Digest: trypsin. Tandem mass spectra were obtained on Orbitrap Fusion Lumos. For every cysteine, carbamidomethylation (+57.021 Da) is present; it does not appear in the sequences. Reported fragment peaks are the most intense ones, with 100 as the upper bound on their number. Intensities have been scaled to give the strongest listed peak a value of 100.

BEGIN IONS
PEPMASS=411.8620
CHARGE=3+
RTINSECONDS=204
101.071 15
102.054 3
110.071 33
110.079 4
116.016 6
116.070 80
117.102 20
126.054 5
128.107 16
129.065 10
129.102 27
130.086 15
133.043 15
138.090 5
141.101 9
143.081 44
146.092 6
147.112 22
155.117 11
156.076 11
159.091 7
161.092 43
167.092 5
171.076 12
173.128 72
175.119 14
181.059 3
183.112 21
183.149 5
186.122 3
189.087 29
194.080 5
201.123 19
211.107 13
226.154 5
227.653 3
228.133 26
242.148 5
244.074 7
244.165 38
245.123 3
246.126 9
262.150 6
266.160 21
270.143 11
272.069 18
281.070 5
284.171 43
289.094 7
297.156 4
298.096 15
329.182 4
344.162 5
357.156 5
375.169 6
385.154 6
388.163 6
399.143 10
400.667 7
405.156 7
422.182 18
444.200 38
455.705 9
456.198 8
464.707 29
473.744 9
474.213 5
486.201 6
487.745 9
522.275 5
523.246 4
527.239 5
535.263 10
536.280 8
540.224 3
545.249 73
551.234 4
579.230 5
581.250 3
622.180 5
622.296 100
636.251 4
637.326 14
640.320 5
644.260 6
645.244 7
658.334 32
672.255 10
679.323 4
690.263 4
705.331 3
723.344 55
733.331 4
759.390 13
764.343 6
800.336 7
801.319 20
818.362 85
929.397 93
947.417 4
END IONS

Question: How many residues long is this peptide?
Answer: Peptide length = 10 residues.

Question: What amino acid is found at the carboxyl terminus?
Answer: Lysine, K.

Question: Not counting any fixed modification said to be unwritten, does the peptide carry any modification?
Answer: No.

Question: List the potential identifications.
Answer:
1) STVQCLTCHK (99%)

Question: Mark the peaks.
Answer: 147.11: y1, 284.17: y2, 444.20: y3, 545.25: y4, 658.33: y5, 818.36: y6, 523.25: y8²⁺, 189.09: b2, 129.10: y1-H2O, 130.09: y1-NH3, 266.16: y2-H2O, 527.24: y4-H2O, 640.32: y5-H2O, 929.40: y7-NH3, 464.71: y7-H2O²⁺, 171.08: b2-H2O, 270.14: b3-H2O, 161.09: a2, 329.18: internal-TVQ, 357.16: internal-CLT-H2O, 375.17: internal-CLT, 388.16: internal-VQC, 399.14: internal-TCH, 101.07: Q immonium, 110.07: H immonium, 133.04: C(cam) immonium